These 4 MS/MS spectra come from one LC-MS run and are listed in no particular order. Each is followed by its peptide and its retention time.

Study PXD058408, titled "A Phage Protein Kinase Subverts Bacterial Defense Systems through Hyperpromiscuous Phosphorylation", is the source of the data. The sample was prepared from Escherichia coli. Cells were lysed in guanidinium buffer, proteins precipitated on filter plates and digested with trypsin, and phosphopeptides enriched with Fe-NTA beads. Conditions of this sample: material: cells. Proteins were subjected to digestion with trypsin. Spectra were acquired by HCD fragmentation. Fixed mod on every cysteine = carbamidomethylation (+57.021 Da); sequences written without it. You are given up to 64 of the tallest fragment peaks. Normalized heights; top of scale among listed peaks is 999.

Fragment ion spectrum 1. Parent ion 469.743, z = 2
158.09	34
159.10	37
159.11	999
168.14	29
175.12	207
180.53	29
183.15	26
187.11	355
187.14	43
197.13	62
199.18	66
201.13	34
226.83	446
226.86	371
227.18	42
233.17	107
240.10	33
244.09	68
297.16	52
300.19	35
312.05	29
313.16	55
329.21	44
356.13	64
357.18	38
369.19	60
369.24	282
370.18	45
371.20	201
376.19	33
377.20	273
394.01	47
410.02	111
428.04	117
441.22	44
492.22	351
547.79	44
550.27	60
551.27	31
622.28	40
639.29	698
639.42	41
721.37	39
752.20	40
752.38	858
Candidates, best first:
1. SVLFDMAR [99%]
Peak annotations: 158.09 -> y1-NH3 | 159.11 -> a2 | 175.12 -> y1 | 187.11 -> b2 | 300.19 -> b3 | 376.19 -> int LFD | 377.20 -> y3 | 492.22 -> y4 | 639.29 -> y5 | 752.38 -> y6
RT (min): 75.8

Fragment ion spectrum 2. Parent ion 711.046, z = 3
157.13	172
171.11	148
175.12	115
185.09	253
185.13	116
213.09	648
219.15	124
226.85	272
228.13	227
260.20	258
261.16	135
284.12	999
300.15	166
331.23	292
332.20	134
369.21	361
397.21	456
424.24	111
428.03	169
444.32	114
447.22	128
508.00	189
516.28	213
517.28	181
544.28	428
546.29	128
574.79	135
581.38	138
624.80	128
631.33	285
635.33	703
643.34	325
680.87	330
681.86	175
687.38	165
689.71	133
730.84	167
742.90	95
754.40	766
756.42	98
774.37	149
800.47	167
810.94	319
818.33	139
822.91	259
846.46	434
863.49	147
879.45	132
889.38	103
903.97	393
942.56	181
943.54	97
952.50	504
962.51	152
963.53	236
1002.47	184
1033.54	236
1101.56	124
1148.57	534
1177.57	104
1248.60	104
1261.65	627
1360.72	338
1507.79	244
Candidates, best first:
1. GGLPDALFVIDADHEHIAIK [99%]
Peak annotations: 157.13 -> int AL-CO | 171.11 -> int GL | 185.09 -> int PD-CO | 185.13 -> int AL | 213.09 -> int PD | 228.13 -> b3 | 260.20 -> y2 | 261.16 -> int LF | 284.12 -> int PDA | 300.15 -> int DAL | 331.23 -> y3 | 332.20 -> int ALF | 397.21 -> int LPDA | 424.24 -> y7^2+ | 444.32 -> y4 | 447.22 -> int DALF | 517.28 -> y9^2+ | 544.28 -> int PDALF | 574.79 -> y10^2+ | 581.38 -> y5 | 631.33 -> y11^2+ | 635.33 -> y17^3+ | 643.34 -> int PDALFV | 680.87 -> y12^2+ | 754.40 -> y13^2+ | 810.94 -> y14^2+ | 846.46 -> y15^2+ | 903.97 -> y16^2+ | 952.50 -> y17^2+ | 962.51 -> y8 | 1033.54 -> y9 | 1148.57 -> y10 | 1261.65 -> y11 | 1360.72 -> y12 | 1507.79 -> y13
RT (min): 111.6

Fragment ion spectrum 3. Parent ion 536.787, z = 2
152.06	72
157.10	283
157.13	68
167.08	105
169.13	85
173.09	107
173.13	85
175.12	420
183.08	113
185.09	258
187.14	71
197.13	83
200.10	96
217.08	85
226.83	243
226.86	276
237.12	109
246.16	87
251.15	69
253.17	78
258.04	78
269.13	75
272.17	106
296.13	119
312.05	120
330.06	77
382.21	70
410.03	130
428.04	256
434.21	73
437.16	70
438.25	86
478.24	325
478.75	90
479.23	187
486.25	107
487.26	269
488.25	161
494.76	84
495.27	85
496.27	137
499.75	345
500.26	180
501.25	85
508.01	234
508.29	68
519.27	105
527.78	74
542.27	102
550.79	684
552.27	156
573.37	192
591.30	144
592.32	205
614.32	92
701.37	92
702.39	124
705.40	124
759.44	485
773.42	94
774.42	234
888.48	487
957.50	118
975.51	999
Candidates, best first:
1. PSEGETLIAR [99%]
Peak annotations: 157.10 -> a2 | 167.08 -> b2-H2O | 175.12 -> y1 | 185.09 -> b2 | 246.16 -> y2 | 296.13 -> b3-H2O | 527.78 -> precursor-H2O^2+ | 573.37 -> y5 | 759.44 -> y7 | 888.48 -> y8 | 957.50 -> y9-H2O | 975.51 -> y9
RT (min): 40.4

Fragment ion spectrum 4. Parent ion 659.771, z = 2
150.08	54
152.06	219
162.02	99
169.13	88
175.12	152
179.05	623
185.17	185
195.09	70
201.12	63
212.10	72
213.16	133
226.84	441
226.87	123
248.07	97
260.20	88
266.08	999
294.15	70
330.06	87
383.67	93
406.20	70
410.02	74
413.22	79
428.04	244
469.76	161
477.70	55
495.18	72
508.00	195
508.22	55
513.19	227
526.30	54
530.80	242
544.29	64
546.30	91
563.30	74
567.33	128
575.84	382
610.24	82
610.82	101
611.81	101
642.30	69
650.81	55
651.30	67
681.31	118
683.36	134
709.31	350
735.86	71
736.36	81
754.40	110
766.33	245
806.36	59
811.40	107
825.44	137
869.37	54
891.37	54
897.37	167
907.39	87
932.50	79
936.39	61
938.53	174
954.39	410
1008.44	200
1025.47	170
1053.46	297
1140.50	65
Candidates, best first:
1. HGASCPVGMGVSC [99%]
Peak annotations: 179.05 -> y1 | 195.09 -> b2 | 248.07 -> y2-H2O | 266.08 -> y2 | 383.67 -> b8^2+ | 477.70 -> b10^2+ | 495.18 -> b5-H2O | 513.19 -> b5 | 610.24 -> b6 | 681.31 -> a7 | 709.31 -> b7 | 766.33 -> b8 | 806.36 -> y8 | 869.37 -> a9 | 897.37 -> b9 | 936.39 -> b10-H2O | 954.39 -> b10 | 1025.47 -> a11 | 1053.46 -> b11 | 1140.50 -> b12
RT (min): 39.7